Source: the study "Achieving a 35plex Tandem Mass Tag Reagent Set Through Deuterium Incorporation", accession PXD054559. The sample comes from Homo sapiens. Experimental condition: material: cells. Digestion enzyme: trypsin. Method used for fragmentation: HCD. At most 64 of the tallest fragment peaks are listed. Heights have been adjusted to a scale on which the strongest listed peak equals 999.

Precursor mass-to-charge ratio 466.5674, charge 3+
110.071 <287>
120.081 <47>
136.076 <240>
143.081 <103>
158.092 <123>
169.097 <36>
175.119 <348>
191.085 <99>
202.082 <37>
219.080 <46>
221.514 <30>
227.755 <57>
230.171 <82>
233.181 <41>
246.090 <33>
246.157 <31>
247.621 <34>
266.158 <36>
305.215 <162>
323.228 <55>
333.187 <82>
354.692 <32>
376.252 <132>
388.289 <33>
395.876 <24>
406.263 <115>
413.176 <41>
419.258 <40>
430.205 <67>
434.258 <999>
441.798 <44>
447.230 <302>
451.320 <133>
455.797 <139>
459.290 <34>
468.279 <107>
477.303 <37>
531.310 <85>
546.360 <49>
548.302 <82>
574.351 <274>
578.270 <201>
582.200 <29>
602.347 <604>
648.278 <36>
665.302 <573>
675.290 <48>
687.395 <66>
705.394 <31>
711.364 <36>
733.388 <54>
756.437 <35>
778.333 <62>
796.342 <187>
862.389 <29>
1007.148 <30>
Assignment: (tmtpro)-EPAMSMNSAR 99%
PTMs: a TMTpro tag on the N-terminus; Elemental formula: C50[13C]7H97N15[15N]2O19S2; Precursor mass error: +2.9 ppm; Taxon: Homo sapiens
Interpreted peaks: 434.26 = b1+ | 602.35 = b3+ | 665.30 = y6+ | 175.12 = y1+ | 447.23 = y4+ | 574.35 = a3+ | 578.27 = y5+ | 796.34 = y7+ | 305.22 = cleaved tag | 158.09 = y1-NH3+ | 406.26 = a1+ | 191.09 = internal MS-CO | 531.31 = b2+ | 333.19 = y3+ | 430.21 = y4-NH3+ | 778.33 = y7-H2O+ | 733.39 = b4+ | 219.08 = internal MS | 202.08 = internal NS | 169.10 = internal PA | 648.28 = y6-NH3+ | 246.09 = internal MN | 705.39 = a4+ | 246.16 = y2+